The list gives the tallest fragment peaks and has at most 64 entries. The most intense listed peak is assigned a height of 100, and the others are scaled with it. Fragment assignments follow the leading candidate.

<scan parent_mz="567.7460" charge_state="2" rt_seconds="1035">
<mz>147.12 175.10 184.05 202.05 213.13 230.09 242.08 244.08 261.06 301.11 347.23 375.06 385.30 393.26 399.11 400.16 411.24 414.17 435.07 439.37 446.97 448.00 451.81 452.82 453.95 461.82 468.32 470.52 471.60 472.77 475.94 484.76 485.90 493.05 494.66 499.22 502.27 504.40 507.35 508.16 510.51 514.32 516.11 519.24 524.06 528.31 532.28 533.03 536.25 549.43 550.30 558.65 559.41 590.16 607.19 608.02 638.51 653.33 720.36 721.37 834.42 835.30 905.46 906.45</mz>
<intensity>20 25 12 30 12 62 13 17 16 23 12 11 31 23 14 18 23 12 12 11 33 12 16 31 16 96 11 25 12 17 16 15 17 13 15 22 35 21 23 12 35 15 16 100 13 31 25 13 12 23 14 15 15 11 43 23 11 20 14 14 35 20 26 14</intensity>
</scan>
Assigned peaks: y1+ 147.12, y2+ 261.06, y5+ 607.19, y6+ 720.36, y7+ 834.42, y8+ 905.46, b2+ 230.09, b3+ 301.11, b5+ 528.31, b2-NH3+ 213.13, a2+ 202.05, y7+ M+1 835.30, y8+ M+1 906.45
Candidates:
#1 NDANLC[+57.0215]DANK (confidence 0.99)
Mods: carbamidomethylation on C6
Chemical formula: C43H71N15O19S
Theoretical neutral mass: 1133.4771 Da
Mass error: +0.3 ppm
Matched intensity: 25%
From protein: Sentrin-specific protease 7 (SENP7, Q9BQF6)
Species: Homo sapiens
Neutral mass: 1133.477 Da
Residues the ladder does not order: N1-D2, C6-A8

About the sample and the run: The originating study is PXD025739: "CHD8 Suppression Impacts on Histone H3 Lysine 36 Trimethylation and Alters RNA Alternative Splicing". Species: Homo sapiens. Recorded for this sample: strain: iPSC-derived neural progenitor line GM8330-8; material: nuclear fraction; treatment: CHD8 immunoprecipitation (antibody NB100-60417, N-terminal); extract: co-immunoprecipitate, in-gel trypsin digest. Cleaved with trypsin. Data were collected with HCD fragmentation on Orbitrap Fusion. Low-resolution MS/MS; allow 0.5 m/z on fragment masses.